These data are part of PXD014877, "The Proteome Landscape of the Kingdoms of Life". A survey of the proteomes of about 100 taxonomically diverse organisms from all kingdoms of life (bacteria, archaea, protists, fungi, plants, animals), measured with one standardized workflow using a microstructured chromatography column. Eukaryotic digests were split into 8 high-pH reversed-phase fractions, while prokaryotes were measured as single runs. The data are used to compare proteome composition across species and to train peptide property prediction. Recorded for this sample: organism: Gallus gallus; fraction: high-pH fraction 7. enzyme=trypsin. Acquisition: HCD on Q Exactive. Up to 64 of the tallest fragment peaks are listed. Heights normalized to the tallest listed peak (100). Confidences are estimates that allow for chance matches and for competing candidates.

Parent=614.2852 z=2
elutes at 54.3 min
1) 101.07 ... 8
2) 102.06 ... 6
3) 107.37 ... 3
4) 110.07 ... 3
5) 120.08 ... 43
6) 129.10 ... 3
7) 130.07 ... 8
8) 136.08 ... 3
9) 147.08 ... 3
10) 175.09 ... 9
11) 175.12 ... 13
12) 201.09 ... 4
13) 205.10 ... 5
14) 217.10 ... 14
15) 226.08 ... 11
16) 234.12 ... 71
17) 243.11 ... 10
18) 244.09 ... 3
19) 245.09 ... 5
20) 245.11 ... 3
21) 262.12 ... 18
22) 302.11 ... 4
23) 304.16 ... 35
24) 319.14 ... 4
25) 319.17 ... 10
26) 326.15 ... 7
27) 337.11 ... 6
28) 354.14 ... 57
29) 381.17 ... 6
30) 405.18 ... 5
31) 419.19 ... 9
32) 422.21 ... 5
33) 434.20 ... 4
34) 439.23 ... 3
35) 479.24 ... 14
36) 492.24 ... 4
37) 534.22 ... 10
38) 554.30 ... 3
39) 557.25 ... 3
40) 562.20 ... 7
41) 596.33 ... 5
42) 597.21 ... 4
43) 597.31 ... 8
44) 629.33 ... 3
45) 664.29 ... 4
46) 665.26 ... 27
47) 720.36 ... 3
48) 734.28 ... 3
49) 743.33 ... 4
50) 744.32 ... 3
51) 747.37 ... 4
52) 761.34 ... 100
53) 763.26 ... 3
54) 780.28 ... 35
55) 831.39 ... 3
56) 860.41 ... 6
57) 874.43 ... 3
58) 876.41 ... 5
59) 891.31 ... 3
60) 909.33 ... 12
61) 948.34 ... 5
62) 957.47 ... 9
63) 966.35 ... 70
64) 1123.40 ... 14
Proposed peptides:
#1 (-17.03)-QNQIPTEDGSR 0.99
PTMs: cyclisation to pyroglutamate on the N-terminus
Elemental formula: C49H78N16O21
Theoretical neutral mass: 1226.5527 Da
Error: +2.5 ppm
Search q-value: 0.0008
Assignments:
1) 101.07 ... 8 immonium Q
2) 102.06 ... 6 immonium E
3) 107.37 ... 3 none
4) 110.07 ... 3 none
5) 120.08 ... 43 none
6) 129.10 ... 3 none
7) 130.07 ... 8 none
8) 136.08 ... 3 none
9) 147.08 ... 3 none
10) 175.09 ... 9 none
11) 175.12 ... 13 y(1)
12) 201.09 ... 4 none
13) 205.10 ... 5 none
14) 217.10 ... 14 none
15) 226.08 ... 11 b(2)
16) 234.12 ... 71 none
17) 243.11 ... 10 none
18) 244.09 ... 3 none
19) 245.09 ... 5 none
20) 245.11 ... 3 none
21) 262.12 ... 18 none
22) 302.11 ... 4 none
23) 304.16 ... 35 none
24) 319.14 ... 4 none
25) 319.17 ... 10 y(3)
26) 326.15 ... 7 a(3)
27) 337.11 ... 6 b(3)-NH3
28) 354.14 ... 57 b(3)
29) 381.17 ... 6 y(7)^2
30) 405.18 ... 5 none
31) 419.19 ... 9 none
32) 422.21 ... 5 none
33) 434.20 ... 4 y(4)
34) 439.23 ... 3 none
35) 479.24 ... 14 none
36) 492.24 ... 4 none
37) 534.22 ... 10 none
38) 554.30 ... 3 none
39) 557.25 ... 3 none
40) 562.20 ... 7 none
41) 596.33 ... 5 none
42) 597.21 ... 4 none
43) 597.31 ... 8 none
44) 629.33 ... 3 none
45) 664.29 ... 4 y(6)
46) 665.26 ... 27 none
47) 720.36 ... 3 none
48) 734.28 ... 3 none
49) 743.33 ... 4 y(7)-H2O
50) 744.32 ... 3 y(7)-NH3
51) 747.37 ... 4 none
52) 761.34 ... 100 y(7)
53) 763.26 ... 3 none
54) 780.28 ... 35 none
55) 831.39 ... 3 none
56) 860.41 ... 6 none
57) 874.43 ... 3 y(8)
58) 876.41 ... 5 none
59) 891.31 ... 3 none
60) 909.33 ... 12 none
61) 948.34 ... 5 none
62) 957.47 ... 9 none
63) 966.35 ... 70 none
64) 1123.40 ... 14 none